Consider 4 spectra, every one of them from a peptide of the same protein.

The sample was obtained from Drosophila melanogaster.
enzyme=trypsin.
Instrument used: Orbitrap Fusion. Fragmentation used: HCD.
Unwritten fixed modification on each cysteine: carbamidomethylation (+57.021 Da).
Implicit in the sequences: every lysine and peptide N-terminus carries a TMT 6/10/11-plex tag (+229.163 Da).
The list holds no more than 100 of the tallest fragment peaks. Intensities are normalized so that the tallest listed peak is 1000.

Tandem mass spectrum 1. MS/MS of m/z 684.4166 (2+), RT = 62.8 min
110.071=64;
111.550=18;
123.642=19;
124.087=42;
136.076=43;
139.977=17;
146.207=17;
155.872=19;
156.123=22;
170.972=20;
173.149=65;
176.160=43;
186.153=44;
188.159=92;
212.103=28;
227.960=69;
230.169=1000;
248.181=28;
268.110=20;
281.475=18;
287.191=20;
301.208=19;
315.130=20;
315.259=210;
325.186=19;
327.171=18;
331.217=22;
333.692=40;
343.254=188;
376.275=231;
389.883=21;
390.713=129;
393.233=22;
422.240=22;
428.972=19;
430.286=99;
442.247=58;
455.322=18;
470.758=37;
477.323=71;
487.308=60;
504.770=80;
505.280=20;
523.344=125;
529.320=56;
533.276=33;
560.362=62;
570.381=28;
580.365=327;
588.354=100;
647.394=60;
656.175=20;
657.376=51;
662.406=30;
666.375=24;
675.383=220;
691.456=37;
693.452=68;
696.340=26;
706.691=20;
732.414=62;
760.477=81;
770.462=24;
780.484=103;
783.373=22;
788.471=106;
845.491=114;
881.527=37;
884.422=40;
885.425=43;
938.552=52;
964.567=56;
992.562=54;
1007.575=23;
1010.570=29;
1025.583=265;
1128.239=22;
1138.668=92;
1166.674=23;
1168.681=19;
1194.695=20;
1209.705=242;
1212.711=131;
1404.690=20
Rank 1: ISGTSIGFK (prob. 0.99)
Peak assignments:
y1	376.275
y2	523.344
y3	580.365
y4	693.452
y5	780.484
y6	881.527
y7	938.552
y8	1025.583
b1	343.254
b2	430.286
b3	487.308
b4	588.354
b5	675.383
b6	788.471
b7	845.491
b8	992.562
y8-H2O	1007.575
b5-H2O	657.376
b6-H2O	770.462
a1	315.259
a4	560.362
a5	647.394
a6	760.477
a8	964.567
cleaved tag	230.169

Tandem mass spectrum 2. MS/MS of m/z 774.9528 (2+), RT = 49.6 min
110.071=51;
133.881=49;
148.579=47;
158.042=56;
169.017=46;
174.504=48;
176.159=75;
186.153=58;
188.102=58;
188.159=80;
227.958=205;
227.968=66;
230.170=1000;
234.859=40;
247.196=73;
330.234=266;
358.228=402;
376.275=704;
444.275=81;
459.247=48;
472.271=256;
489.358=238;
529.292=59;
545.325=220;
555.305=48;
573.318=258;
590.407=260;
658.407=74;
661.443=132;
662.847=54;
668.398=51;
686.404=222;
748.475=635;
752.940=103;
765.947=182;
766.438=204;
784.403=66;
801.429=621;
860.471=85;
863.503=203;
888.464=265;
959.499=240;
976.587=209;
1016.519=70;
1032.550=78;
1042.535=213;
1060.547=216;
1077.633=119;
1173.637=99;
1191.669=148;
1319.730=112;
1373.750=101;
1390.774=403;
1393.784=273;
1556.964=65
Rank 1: QNTIDSATIK (prob. 0.99)
Peak assignments:
y1	376.275
y2	489.358
y3	590.407
y4	661.443
y5	748.475
y6	863.503
y7	976.587
y8	1077.633
y9	1191.669
b1	358.228
b2	472.271
b3	573.318
b4	686.404
b5	801.429
b6	888.464
b7	959.499
b8	1060.547
b9	1173.637
b3-H2O	555.305
b4-H2O	668.398
b5-NH3	784.403
b8-H2O	1042.535
a1	330.234
a2	444.275
a3	545.325
a4	658.407
a6	860.471
a8	1032.550
precursor-H2O²⁺	765.947
precursor-NH3²⁺	766.438
cleaved tag	230.170

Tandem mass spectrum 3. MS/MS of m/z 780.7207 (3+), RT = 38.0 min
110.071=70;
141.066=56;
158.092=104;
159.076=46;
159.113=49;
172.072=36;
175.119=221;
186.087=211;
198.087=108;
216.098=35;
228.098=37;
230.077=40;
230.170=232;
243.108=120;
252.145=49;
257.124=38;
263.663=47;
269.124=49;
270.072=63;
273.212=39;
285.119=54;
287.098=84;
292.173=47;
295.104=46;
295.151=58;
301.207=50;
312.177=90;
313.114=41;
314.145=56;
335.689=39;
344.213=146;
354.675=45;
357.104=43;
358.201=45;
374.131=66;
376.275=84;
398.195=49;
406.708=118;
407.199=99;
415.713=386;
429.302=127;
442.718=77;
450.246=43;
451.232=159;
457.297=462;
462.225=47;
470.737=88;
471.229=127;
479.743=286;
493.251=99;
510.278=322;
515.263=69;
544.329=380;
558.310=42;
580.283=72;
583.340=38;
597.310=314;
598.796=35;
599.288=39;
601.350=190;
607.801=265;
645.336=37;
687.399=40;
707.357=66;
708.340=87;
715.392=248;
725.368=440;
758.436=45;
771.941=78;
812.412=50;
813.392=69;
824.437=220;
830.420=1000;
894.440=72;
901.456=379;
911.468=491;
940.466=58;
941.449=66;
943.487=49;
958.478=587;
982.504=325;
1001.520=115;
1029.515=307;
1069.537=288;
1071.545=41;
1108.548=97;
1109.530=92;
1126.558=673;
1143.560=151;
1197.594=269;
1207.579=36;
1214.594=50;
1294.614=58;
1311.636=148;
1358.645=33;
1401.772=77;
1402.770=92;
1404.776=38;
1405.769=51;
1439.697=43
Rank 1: NISGNDAGANAGSASVQSPTHR (prob. 0.99)
Peak assignments:
y1	175.119
y2	312.177
y4	510.278
y5	597.310
y6	725.368
y7	824.437
y8	911.468
y9	982.504
y10	1069.537
y11	1126.558
y12	1197.594
y13	1311.636
y15	1439.697
y17²⁺	813.392
b1	344.213
b2	457.297
b3	544.329
b4	601.350
b5	715.392
b6	830.420
b7	901.456
b8	958.478
b9	1029.515
b10	1143.560
b11	1214.594
b13	1358.645
y1-NH3	158.092
y2-NH3	295.151
y4-NH3	493.251
y5-NH3	580.283
y6-H2O	707.357
y6-NH3	708.340
y6-NH3²⁺	354.675
y8-NH3	894.440
y11-H2O	1108.548
y11-NH3	1109.530
y13-NH3	1294.614
b4-H2O	583.340
b6-H2O	812.412
b8-H2O	940.466
b8-NH3	941.449
a2	429.302
a5	687.399
a9	1001.520
int SA-H2O	141.066
int SA	159.076
int GN	172.072
int AN	186.087
int QS-H2O	198.087
int QS	216.098
int ND	230.077
int GAN	243.108
int ANA	257.124
int GND	287.098
int AGAN	314.145
int SGND	374.131
imm(H)	110.071
cleaved tag	230.170

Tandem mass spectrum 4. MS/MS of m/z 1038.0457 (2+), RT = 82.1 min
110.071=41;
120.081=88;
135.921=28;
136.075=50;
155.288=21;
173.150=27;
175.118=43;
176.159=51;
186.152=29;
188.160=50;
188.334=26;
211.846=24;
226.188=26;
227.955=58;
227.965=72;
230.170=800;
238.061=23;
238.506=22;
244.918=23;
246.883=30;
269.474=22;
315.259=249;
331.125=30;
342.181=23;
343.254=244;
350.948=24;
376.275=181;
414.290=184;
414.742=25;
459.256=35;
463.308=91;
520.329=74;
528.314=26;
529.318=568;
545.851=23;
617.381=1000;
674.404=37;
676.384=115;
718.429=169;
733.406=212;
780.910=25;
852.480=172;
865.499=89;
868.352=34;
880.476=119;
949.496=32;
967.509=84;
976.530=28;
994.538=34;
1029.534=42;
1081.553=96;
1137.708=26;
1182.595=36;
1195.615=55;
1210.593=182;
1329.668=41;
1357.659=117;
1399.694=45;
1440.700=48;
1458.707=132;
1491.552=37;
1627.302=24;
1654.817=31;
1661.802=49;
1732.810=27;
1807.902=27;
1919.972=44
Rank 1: IADFGFSNEFTPGSK (prob. 0.99)
Peak assignments:
y1	376.275
y2	463.308
y3	520.329
y4	617.381
y5	718.429
y6	865.499
y7	994.538
y9	1195.615
y11	1399.694
y13	1661.802
b1	343.254
b2	414.290
b3	529.318
b4	676.384
b5	733.406
b6	880.476
b7	967.509
b8	1081.553
b9	1210.593
b10	1357.659
b11	1458.707
y7-H2O	976.530
b7-H2O	949.496
b11-H2O	1440.700
a1	315.259
a6	852.480
a9	1182.595
a10	1329.668
precursor-NH3²⁺	1029.534
int SNE	331.125
imm(F)	120.081
cleaved tag	230.170

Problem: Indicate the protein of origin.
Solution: MAP/microtubule affinity-regulating kinase 3 (par-1, A1ZBL9).

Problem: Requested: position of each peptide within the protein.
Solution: IADFGFSNEFTPGSK (391-405), NISGNDAGANAGSASVQSPTHR (583-604), QNTIDSATIK (669-678), ISGTSIGFK (918-926).

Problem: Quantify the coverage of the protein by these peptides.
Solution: Coverage = 56/1170 residues = 5%.